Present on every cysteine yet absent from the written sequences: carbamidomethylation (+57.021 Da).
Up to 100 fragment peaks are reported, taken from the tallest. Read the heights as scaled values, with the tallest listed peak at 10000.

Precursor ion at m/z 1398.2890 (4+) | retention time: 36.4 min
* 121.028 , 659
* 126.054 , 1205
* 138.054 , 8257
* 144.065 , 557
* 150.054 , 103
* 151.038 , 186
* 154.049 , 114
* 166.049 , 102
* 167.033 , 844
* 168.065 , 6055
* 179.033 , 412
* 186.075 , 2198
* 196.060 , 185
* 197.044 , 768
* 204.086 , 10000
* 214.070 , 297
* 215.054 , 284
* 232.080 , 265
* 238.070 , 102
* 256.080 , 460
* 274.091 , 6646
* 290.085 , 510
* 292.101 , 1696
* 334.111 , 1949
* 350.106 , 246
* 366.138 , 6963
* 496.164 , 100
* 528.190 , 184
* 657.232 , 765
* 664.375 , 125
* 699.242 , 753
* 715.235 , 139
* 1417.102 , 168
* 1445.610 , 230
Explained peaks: none
Ranked matches: none found
Observed mass: 5589.127 Da

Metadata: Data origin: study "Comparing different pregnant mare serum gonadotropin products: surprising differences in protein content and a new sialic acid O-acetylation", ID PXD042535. The sample originates from Equus caballus. Conditions of this sample: material: pregnant mare serum gonadotropin product; product: company A. Peptides were produced with trypsin as the protease. MS used: Q Exactive.